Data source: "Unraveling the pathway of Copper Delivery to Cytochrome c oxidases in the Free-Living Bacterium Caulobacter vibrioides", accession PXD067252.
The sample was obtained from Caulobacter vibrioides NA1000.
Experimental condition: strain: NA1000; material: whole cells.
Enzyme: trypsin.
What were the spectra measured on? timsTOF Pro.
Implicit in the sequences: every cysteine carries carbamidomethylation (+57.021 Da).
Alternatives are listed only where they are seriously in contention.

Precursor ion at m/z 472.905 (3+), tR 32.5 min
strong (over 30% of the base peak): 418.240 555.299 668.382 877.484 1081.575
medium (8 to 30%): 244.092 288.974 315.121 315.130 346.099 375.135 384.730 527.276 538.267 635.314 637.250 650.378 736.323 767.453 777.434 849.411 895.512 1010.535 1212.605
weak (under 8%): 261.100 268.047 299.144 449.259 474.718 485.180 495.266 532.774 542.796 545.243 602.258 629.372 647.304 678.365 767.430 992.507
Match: FGMADQVLHSGVR
Probability correct: 0.99
Calculated mass: 1415.6980 Da | Explained intensity: 71% | Cleavages seen: 9 of 12 | Protein: Cell division protein FtsZ (ftsZ, B8H080) | Residues: 186-198 | Precursor neutral mass: 1415.693 Da | Specificity: one end was not made by the enzyme
Explained peaks:
ion	m/z
int DQ	244.092
int ADQ	315.130
int GMAD	375.135
y(4)	418.240
y(10)-NH3++	532.774
y(5)-NH3	538.267
y(5)	555.299
y(12)++	635.314
y(6)-H2O	650.378
y(6)	668.382
y(7)	767.453
y(8)-H2O	877.484
y(8)	895.512
y(9)	1010.535
y(10)	1081.575
y(11)	1212.605